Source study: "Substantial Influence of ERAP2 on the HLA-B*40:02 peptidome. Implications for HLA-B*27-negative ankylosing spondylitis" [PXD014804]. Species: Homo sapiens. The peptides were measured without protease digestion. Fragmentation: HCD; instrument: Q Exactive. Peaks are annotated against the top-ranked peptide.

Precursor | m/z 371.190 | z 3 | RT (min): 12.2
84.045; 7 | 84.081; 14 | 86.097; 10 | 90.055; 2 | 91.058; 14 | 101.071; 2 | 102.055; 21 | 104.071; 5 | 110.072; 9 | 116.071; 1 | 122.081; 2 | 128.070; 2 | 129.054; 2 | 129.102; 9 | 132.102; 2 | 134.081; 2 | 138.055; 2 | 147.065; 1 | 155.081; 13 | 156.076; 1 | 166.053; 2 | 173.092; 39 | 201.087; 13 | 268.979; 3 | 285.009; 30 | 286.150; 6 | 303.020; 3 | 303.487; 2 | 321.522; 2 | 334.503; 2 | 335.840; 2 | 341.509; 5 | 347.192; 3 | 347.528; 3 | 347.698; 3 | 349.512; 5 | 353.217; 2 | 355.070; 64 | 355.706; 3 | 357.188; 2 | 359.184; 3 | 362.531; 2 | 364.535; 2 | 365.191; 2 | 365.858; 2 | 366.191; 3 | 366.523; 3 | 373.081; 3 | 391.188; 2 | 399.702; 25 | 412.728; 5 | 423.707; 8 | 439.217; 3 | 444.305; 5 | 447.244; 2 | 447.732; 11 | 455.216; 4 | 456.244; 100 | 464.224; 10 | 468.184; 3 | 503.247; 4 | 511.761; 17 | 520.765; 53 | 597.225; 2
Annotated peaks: 132.102 (y1), 444.305 (y3), 355.706 (y5++), 412.728 (y6++), 456.244 (y7++), 520.765 (y8++), 201.087 (b2), 347.192 (y5-NH3++), 447.732 (y7-NH3++), 511.761 (y8-H2O++), 173.092 (a2), 365.191 (precursor-H2O+++), 286.150 (ER internal), 468.184 (ESNH internal), 84.045 (imm(E-H2O)), 86.097 (imm(L/I)), 102.055 (imm(E)), 110.072 (imm(H))
Peptide: AESNHERRL
Certainty: very high
Also possible: none found
PTMs: none
Elemental formula: C44H74N18O16
Calculated mass: 1110.5530 Da
Share of listed intensity explained: 53%
Backbone bonds with an ion: 6 of 8
Protein: DmX-like protein 1 (DMXL1, Q9Y485)
Protein's organism: Homo sapiens
Precursor neutral mass: 1110.548 Da
Order not fixed by the main ion series: H5-E6